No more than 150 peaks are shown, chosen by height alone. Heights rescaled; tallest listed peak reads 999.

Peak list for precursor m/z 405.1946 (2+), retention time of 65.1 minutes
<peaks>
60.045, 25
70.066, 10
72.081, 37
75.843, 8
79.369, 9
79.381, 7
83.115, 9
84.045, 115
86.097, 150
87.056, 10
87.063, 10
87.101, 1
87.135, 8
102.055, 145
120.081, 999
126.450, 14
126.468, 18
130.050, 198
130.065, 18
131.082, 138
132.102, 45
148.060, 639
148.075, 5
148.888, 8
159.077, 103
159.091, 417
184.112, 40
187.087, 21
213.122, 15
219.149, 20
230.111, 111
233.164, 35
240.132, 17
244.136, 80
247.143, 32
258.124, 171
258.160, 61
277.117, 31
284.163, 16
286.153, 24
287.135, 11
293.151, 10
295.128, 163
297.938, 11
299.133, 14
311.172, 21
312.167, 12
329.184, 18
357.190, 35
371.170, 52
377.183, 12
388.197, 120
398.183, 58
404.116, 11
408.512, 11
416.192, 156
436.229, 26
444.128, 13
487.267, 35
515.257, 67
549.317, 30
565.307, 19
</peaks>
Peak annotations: y1 = 148.060 | y2 = 295.128 | b2 = 159.077 | b3 = 230.111 | b4 = 416.192 | b5 = 515.257 | y1-H2O = 130.050 | y2-H2O = 277.117 | b4-H2O = 398.183 | a1 = 60.045 | a2 = 131.082 | a4 = 388.197 | a5 = 487.267 | internal-VF-CO = 219.149 | internal-VF = 247.143 | internal-AW = 258.124 | internal-WV-CO = 258.160 | internal-WV = 286.153 | internal-AWV = 357.190 | imm. V = 72.081 | imm. E-H2O = 84.045 | imm. E = 102.055 | imm. F = 120.081 | imm. W = 159.091
Suggested sequence: SAAWVFE
Estimated confidence: 0.95
Modified residues: none | Elemental formula: C39H52N8O11 | Precursor error: -1.1 ppm | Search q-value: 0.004 | Cleavage: one end was not made by the enzyme | Residues whose order the peaks leave open: S1-A2

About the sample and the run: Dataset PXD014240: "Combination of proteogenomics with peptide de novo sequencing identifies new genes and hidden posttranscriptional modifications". The origin of the sample is Sordaria macrospora. Proteogenomics study refining the genome annotation of the model fungus Sordaria macrospora by combining database searches, six-frame translation and de novo peptide sequencing. Wild-type mycelium was grown in different media (BMM, CM, SWG) and for different times (2 to 7 days) to cover developmental and physiological states, including detection of A-to-I RNA editing events. Experimental condition: strain: R19027 (wild type); genotype: wild type; genome: PRJNA391581; material: mycelium; time: 7 days; medium: BMM liquid medium; method: trypsin digestion, pH 8. Digest: trypsin.